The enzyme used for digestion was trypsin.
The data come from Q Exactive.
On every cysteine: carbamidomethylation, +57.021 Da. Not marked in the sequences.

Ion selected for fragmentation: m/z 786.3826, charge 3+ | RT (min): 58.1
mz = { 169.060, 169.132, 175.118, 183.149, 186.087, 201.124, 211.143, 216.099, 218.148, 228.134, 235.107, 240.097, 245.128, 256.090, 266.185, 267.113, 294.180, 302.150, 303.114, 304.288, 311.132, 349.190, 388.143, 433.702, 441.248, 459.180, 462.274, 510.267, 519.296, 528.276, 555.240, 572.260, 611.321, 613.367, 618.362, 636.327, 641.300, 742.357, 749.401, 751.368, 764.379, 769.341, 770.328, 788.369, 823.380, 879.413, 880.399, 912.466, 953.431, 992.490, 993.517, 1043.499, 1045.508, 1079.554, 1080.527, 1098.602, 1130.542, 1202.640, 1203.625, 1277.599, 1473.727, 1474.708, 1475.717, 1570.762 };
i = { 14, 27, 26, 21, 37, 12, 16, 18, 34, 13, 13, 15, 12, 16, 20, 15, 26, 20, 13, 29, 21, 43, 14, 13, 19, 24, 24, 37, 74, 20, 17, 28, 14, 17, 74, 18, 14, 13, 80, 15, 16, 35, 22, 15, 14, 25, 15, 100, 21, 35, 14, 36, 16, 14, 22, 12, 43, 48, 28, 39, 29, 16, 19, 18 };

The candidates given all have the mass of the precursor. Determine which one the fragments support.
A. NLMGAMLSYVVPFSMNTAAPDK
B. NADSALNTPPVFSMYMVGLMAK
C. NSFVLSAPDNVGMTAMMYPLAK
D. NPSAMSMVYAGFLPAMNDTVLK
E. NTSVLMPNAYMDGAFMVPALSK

Selected: B, NADSALNTPPVFSMYMVGLMAK. Number of matched b and y ions: 3 for A, 17 for B, 2 for C, 0 for D and 1 for E.

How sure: 0.99
Ions assigned: y2 = 218.148, y3 = 349.190, y4 = 462.274, y5 = 519.296, y6 = 618.362, y7 = 749.401, y8 = 912.466, y9 = 1043.499, y10 = 1130.542, y11 = 1277.599, y13 = 1473.727, y14 = 1570.762, b2 = 186.087, b4 = 388.143, b5 = 459.180, b6 = 572.260, b11 = 1080.527, y2-NH3 = 201.124, b2-NH3 = 169.060, b6-NH3 = 555.240, b8-H2O = 769.341, b8-NH3 = 770.328, int(NT) = 216.099, int(LN) = 228.134, int(FS) = 235.107, int(LM) = 245.128, int(PPV) = 294.180, int(GLM) = 302.150, int(PPVF) = 441.248, int(PPVFS) = 528.276